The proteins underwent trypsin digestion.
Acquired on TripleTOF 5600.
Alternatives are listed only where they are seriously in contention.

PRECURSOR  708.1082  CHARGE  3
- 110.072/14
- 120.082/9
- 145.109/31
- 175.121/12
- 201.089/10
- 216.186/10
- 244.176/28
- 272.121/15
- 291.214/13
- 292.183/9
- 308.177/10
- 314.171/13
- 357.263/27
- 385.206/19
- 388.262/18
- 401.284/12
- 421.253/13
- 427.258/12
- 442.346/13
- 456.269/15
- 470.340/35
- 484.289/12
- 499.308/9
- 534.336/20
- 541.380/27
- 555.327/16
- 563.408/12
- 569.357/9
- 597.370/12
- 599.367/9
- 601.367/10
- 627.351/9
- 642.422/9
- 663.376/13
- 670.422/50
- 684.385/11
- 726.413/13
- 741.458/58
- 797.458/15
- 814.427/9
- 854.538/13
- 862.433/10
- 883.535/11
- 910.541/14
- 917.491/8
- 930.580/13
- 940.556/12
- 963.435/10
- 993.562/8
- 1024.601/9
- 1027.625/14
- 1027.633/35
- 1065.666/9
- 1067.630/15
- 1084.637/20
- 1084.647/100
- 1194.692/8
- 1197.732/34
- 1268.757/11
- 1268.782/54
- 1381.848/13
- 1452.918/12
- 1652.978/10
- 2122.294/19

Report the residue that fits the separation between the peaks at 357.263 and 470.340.
Observed 113.077, residue mass 113.084, matched to leucine or isoleucine (L/I).

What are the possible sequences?
1. [+144.1021]-VLLAEAIAIGPGK[+144.1021]AELLR | 99%

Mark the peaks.
tag ion 145.109
y(1) 175.121
a(1) 216.186
b(1) 244.176
internal AEA 272.121
y(5)-H2O^2 292.183
internal LAE 314.171
b(2) 357.263
internal LAEA 385.206
y(3) 401.284
a(3) 442.346
b(3) 470.340
b(4) 541.380
y(10)^2 599.367
y(5) 601.367
internal PGK[+144.1021]AE 627.351
b(5) 670.422
b(6) 741.458
b(7) 854.538
y(16)^2 883.535
y(7) 930.580
y(8) 1027.633
y(9)-NH3 1067.630
y(9) 1084.647
y(10) 1197.732
y(11) 1268.782
y(12) 1381.848
y(13) 1452.918
y(15) 1652.978

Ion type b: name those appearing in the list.
b1, b2, b3, b4, b5, b6 and b7.